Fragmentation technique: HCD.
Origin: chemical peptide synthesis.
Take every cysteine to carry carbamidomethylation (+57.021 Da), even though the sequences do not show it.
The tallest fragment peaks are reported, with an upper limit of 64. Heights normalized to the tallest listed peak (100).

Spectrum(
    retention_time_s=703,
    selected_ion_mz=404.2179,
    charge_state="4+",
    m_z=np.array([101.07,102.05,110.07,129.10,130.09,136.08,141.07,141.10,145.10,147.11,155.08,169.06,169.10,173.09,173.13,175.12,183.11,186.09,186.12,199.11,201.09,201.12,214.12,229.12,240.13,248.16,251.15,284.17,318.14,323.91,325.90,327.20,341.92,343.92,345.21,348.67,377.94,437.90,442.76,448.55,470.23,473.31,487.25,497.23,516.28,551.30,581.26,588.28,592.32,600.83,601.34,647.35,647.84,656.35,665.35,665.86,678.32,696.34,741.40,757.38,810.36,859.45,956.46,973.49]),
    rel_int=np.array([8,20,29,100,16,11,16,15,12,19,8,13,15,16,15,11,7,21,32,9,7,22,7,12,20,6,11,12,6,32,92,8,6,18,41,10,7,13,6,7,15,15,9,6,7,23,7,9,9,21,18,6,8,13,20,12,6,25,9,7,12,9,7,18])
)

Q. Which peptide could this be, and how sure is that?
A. ANVEVKNEEQKPTK
Certainty: very strong, 99%
Next best: none

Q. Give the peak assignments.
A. 101.07 immonium Q, 102.05 immonium E, 129.10 y1-18, 130.09 y1-17, 147.11 y1, 169.06 b2-17, 186.09 b2, 248.16 y2, 327.20 y3-18, 345.21 y3, 473.31 y4, 487.25 y8^2, 551.30 y9^2, 592.32 y10-17^2, 600.83 y10^2, 656.35 y11-18^2, 665.35 y11^2, 859.45 y7, 956.46 y8-17, 973.49 y8

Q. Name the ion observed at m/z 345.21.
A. Identity of m/z 345.21: y3 - the last 3 residues (PTK), charge 1+.